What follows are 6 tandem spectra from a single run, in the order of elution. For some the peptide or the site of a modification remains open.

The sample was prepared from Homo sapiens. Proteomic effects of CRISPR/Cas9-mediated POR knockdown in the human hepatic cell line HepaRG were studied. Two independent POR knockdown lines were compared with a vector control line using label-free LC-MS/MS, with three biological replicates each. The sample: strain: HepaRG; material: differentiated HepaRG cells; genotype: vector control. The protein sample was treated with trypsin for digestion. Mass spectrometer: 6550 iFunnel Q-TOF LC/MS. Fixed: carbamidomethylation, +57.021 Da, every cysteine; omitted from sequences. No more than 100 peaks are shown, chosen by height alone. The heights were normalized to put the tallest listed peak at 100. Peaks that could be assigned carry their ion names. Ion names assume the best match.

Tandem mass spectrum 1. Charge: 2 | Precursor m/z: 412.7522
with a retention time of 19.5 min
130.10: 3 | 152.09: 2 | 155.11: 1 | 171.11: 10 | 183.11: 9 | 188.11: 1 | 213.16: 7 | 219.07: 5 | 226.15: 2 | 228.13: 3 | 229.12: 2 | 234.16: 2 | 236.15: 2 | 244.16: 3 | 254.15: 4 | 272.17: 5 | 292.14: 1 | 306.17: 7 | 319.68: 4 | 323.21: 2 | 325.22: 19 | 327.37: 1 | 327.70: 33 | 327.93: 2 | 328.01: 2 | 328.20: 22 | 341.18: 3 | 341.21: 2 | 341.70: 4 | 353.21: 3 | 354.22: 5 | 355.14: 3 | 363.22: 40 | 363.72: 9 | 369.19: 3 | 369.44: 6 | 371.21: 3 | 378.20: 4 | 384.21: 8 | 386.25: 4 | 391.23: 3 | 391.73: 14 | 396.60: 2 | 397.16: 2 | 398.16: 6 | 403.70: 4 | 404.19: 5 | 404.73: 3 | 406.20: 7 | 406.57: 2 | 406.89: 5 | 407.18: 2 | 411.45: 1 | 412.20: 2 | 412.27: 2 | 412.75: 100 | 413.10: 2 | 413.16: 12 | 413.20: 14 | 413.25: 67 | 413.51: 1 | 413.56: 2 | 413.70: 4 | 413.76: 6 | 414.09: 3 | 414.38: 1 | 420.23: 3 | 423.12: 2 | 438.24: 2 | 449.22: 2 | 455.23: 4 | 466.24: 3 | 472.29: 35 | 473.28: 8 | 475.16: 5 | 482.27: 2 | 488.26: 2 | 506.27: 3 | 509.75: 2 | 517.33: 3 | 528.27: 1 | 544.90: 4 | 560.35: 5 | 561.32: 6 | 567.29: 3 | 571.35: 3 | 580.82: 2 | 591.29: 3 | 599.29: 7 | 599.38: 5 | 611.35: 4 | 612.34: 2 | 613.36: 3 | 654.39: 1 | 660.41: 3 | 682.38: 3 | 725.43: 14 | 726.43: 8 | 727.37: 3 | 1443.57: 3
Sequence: no confident match

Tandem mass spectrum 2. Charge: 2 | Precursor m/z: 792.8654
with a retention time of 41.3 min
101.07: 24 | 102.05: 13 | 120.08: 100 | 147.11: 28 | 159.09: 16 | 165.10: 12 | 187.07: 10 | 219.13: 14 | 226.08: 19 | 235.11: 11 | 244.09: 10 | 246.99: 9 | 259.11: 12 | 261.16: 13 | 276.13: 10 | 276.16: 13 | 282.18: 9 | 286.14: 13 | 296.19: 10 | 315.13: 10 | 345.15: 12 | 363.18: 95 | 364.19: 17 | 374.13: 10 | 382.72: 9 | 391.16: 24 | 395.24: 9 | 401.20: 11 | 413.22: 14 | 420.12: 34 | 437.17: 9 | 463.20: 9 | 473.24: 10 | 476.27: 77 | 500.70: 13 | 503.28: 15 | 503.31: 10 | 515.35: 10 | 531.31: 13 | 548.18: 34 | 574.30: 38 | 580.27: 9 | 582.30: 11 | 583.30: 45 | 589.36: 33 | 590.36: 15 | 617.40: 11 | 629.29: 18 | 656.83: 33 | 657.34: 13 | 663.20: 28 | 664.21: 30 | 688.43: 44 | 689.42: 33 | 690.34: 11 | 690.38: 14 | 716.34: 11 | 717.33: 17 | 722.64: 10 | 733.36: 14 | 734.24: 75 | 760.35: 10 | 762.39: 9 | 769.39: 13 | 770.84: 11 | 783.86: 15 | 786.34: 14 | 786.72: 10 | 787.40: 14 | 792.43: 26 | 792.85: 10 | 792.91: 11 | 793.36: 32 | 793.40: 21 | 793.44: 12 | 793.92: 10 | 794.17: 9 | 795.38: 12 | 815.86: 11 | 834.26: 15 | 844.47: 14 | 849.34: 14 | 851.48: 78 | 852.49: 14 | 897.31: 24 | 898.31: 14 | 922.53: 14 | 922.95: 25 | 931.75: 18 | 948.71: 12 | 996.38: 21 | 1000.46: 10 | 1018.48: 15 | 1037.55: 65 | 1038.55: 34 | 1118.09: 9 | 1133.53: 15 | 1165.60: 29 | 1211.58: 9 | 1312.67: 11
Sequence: not identified

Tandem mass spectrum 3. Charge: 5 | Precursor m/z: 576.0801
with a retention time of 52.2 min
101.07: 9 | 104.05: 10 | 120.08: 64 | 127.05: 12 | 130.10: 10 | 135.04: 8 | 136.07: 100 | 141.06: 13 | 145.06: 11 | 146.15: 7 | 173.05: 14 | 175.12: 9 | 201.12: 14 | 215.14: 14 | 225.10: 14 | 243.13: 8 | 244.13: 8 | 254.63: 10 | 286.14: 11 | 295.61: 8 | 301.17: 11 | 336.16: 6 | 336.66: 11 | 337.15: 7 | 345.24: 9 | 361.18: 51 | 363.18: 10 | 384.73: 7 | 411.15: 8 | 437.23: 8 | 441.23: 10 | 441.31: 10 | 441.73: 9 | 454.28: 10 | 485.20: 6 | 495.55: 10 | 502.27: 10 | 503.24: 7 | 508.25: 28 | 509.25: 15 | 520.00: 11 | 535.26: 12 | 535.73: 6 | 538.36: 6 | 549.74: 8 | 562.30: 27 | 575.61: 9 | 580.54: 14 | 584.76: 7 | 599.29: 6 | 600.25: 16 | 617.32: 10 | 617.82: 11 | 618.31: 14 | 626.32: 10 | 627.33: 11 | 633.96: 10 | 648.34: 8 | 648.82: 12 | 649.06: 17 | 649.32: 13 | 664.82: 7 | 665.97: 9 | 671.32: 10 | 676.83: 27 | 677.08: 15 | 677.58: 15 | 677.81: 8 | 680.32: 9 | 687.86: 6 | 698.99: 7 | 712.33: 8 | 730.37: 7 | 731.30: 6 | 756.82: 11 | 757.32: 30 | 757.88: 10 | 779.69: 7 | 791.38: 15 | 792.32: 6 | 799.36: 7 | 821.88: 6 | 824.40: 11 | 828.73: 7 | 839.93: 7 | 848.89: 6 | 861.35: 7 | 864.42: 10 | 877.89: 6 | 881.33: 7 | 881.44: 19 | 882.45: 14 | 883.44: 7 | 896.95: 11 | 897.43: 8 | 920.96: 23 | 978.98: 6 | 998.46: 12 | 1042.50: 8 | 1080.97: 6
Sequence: unidentified

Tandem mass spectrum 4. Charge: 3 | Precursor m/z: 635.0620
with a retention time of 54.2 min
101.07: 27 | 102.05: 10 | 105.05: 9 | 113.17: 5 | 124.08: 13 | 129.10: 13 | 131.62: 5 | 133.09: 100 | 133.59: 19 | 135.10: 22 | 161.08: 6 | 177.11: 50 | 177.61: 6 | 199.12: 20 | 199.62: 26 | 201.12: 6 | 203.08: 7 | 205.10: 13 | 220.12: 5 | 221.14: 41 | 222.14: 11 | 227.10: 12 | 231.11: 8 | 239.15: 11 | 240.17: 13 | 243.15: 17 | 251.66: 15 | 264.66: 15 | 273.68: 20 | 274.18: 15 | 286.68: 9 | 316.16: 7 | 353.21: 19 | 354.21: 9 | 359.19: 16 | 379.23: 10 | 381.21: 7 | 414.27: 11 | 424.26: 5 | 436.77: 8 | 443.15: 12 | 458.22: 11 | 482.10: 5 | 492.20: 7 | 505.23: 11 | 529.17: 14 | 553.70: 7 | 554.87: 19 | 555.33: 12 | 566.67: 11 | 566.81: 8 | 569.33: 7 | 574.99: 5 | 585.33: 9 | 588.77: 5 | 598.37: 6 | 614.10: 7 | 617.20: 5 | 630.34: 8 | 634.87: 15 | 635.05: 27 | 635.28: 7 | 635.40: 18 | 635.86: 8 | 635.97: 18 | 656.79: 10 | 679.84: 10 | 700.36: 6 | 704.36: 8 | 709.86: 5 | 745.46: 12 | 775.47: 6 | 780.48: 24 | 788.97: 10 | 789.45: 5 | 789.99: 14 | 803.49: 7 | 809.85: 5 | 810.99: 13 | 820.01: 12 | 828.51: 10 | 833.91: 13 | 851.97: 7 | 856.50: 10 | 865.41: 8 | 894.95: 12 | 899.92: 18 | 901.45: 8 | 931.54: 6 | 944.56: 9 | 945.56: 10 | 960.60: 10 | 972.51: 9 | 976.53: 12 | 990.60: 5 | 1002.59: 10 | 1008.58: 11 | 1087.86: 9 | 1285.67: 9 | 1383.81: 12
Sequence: unidentified

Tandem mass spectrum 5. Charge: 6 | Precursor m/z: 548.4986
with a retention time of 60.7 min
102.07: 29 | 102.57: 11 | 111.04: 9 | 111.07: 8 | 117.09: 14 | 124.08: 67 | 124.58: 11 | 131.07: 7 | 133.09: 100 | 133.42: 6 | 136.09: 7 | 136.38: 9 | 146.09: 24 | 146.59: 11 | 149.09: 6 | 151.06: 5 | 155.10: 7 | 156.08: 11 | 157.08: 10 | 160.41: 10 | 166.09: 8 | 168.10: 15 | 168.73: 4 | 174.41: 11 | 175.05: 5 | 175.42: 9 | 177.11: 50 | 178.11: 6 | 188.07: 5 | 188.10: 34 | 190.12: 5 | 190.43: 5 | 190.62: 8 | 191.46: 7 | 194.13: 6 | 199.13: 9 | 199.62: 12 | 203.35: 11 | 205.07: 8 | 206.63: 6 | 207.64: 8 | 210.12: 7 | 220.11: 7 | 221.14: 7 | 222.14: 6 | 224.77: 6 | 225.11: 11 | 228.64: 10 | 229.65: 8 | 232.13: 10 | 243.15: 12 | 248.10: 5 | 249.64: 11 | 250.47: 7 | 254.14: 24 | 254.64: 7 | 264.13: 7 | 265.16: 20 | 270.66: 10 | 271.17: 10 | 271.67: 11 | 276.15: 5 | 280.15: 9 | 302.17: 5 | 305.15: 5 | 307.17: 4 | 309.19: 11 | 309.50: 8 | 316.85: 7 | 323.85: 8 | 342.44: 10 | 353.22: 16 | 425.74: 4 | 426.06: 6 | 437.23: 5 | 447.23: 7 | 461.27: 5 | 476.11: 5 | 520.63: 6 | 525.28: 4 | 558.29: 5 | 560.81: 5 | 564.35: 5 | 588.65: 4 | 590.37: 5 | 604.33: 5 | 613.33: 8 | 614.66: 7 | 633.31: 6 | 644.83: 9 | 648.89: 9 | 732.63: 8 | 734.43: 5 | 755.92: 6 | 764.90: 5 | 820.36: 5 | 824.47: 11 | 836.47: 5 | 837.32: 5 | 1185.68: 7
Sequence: unassigned

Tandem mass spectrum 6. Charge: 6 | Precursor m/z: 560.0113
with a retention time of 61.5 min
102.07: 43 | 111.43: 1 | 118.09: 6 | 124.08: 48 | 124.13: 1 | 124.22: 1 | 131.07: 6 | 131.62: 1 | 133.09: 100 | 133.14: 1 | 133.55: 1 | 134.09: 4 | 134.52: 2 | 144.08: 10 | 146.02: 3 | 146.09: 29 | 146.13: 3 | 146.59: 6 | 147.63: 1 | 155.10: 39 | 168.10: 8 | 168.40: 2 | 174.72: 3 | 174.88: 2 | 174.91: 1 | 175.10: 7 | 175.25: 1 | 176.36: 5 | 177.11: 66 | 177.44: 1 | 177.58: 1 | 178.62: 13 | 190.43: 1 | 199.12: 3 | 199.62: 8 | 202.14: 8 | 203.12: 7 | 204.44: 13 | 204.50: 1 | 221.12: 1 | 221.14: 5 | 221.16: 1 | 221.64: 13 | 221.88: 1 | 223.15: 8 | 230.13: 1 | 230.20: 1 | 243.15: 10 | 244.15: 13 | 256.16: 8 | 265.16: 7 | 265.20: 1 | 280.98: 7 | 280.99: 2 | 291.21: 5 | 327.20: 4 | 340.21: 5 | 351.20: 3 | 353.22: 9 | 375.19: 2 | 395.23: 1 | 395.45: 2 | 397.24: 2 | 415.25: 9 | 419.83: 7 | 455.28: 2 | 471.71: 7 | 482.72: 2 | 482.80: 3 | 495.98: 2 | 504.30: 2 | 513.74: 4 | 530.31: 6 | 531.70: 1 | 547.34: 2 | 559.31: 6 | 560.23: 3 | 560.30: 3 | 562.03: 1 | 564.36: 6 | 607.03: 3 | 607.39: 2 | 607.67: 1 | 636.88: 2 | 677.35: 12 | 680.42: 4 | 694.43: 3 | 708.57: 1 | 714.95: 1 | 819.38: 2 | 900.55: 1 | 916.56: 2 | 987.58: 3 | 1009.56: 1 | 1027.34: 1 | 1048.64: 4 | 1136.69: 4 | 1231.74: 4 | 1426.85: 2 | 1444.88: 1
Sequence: none found